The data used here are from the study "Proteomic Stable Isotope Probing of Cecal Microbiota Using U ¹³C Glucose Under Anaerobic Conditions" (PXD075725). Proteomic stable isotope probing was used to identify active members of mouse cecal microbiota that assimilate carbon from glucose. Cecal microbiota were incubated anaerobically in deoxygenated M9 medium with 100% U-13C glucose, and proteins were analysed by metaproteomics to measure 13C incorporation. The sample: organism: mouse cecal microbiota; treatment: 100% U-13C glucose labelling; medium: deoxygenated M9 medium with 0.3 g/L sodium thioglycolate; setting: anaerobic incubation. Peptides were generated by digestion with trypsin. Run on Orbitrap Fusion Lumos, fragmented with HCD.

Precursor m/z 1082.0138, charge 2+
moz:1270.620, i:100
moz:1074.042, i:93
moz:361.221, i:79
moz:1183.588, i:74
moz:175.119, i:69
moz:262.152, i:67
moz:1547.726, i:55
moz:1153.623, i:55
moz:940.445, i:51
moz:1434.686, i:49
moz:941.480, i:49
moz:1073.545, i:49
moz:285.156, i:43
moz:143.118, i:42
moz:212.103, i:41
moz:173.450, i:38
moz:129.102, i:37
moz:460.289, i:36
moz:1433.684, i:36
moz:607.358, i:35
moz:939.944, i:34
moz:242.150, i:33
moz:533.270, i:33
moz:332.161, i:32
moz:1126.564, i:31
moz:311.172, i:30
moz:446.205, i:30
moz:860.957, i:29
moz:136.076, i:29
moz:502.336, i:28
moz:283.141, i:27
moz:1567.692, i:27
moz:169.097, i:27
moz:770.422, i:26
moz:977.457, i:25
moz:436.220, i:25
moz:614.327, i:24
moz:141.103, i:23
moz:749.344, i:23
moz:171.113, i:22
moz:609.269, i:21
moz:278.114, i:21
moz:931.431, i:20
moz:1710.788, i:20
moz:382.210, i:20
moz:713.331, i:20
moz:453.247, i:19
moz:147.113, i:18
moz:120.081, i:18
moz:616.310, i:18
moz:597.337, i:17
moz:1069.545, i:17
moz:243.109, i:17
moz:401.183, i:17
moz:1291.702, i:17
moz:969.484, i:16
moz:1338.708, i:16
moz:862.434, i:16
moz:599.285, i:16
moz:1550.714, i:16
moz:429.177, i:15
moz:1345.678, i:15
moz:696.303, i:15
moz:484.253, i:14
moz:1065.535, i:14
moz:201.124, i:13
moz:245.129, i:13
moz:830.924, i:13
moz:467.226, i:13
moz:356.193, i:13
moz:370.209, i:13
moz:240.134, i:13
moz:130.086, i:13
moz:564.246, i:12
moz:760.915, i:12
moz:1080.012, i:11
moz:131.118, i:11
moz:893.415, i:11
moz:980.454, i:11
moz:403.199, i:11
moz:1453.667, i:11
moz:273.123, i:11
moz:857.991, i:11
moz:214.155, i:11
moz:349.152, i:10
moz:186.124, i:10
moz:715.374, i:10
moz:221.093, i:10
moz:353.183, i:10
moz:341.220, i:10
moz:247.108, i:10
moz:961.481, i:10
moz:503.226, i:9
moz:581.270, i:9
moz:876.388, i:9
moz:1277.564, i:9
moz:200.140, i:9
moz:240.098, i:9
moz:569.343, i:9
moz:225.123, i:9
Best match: GINPAYNYSGGQGNYFVVSR (very strong)
Mods: none | Formula: C97H139N27O30 | Calculated monoisotopic mass: 2162.0181 Da | Bonds covered: 17 of 19 | Residues whose order the peaks leave open: G1-I2, G13-N14
Assignments:
mz,ion
175.119,y1
262.152,y2
361.221,y3
460.289,y4
607.358,y5
770.422,y6
941.480,y8
1069.545,y9
1126.564,y10
1183.588,y11
1270.620,y12
1433.684,y13
1547.726,y14
1710.788,y15
939.944,y17++
171.113,b2
285.156,b3
382.210,b4
453.247,b5
616.310,b6
893.415,b8
980.454,b9
931.431,y17-NH3++
436.220,b5-NH3
599.285,b6-NH3
713.331,b7-NH3
876.388,b8-NH3
143.118,a2
141.103,int(PA-CO)
169.097,int(PA)
212.103,int(NP)
243.109,int(GGQ)
278.114,int(YN)
283.141,int(NPA)
332.161,int(PAY)
349.152,int(AYN)
446.205,int(NPAY)
609.269,int(PAYNY)
696.303,int(PAYNYS)
120.081,Imm-F
136.076,Imm-Y
940.445,y17++ M+1
1434.686,y13 M+1